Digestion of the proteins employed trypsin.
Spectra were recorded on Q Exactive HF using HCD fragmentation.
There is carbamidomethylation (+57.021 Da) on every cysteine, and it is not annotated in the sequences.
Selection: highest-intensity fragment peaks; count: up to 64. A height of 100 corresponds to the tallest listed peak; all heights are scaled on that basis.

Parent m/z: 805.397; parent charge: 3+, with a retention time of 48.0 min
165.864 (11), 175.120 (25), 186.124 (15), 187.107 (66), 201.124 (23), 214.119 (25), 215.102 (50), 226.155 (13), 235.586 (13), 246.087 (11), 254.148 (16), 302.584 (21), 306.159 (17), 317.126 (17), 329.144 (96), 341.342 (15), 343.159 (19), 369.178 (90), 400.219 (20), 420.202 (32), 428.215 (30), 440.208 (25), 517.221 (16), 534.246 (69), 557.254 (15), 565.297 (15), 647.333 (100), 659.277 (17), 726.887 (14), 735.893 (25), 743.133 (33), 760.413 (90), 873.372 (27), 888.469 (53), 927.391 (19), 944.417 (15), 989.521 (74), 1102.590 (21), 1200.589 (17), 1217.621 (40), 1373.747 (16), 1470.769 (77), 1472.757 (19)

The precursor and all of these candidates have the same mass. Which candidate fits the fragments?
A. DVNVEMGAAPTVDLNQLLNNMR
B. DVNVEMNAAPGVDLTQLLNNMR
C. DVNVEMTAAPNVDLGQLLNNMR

The answer is B.

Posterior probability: 99%
What each peak is: 175.120 is y1, 306.159 is y2, 420.202 is y3, 534.246 is y4, 647.333 is y5, 760.413 is y6, 888.469 is y7, 989.521 is y8, 1102.590 is y9, 1217.621 is y10, 1373.747 is y12, 1470.769 is y13, 735.893 is y13(2+), 215.102 is b2, 329.144 is b3, 428.215 is b4, 557.254 is b5, 873.372 is b8, 944.417 is b9, 517.221 is y4-NH3, 1200.589 is y10-NH3, 726.887 is y13-H2O(2+), 927.391 is b9-NH3, 187.107 is a2, 400.219 is a4, 186.124 is VN-CO internal, 214.119 is VN internal, 254.148 is PGV internal, 317.126 is MNA internal, 343.159 is NVE internal, 369.178 is PGVD internal